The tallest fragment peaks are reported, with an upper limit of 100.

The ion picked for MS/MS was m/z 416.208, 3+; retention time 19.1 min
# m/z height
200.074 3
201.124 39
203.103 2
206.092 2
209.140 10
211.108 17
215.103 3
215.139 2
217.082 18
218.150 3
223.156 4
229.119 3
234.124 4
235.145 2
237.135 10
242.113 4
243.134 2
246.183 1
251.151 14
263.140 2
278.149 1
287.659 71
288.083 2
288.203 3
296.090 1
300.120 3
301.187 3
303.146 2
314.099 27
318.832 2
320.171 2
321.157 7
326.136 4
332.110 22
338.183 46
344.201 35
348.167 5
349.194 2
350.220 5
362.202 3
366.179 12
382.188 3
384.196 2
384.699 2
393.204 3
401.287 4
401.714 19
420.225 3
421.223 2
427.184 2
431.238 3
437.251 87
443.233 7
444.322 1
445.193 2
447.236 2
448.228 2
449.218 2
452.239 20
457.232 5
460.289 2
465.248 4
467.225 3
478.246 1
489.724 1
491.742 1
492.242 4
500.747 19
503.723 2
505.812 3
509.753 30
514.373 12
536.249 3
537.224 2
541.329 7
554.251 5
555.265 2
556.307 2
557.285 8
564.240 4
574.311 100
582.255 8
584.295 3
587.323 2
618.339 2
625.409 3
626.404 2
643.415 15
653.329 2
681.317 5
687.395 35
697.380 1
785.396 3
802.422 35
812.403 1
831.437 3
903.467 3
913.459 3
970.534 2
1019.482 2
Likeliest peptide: EVDTDLHVYR (confidence 99%)
Formula: C54H83N15O19 | Calculated mass: 1245.5990 Da | Share of listed intensity explained: 80% | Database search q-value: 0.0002 | Protein: Cathepsin D (LOC113509730, A0A6J1WFY8) | Location: 36-45 | Measured neutral mass: 1245.602 Da | Order taken from the database: E1-V2, Y9-R10
Peaks accounted for:
m/z 338.183: y2
m/z 437.251: y3
m/z 574.311: y4
m/z 287.659: y4(2+)
m/z 687.395: y5
m/z 344.201: y5(2+)
m/z 802.422: y6
m/z 401.714: y6(2+)
m/z 903.467: y7
m/z 452.239: y7(2+)
m/z 509.753: y8(2+)
m/z 229.119: b2
m/z 445.193: b4
m/z 320.171: y2-18
m/z 321.157: y2-17
m/z 420.225: y3-17
m/z 557.285: y4-17
m/z 785.396: y6-17
m/z 393.204: y6-17(2+)
m/z 443.233: y7-18(2+)
m/z 500.747: y8-18(2+)
m/z 211.108: b2-18
m/z 326.136: b3-18
m/z 427.184: b4-18
m/z 201.124: a2
m/z 209.140: int. HV-28
m/z 215.103: int. VD
m/z 217.082: int. DT
m/z 223.156: int. LH-28
m/z 235.145: int. VY-28
m/z 237.135: int. HV
m/z 251.151: int. LH
m/z 263.140: int. VY
m/z 314.099: int. DTD-18
m/z 332.110: int. DTD
m/z 350.220: int. LHV
m/z 366.179: int. DLH
m/z 465.248: int. DLHV
m/z 467.225: int. TDLH

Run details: The sample comes from Galleria mellonella. The study asks whether wax worm (Galleria mellonella larva) saliva and its enzymes oxidize and depolymerize polyethylene. Saliva proteins were profiled by shotgun proteomics, and fractions from size exclusion and ion exchange chromatography were analysed to narrow down candidate oxidases. Experimental condition: material: saliva; time: larva; medium: beeswax. Protein cleavage by trypsin. Instrument: Q Exactive HF.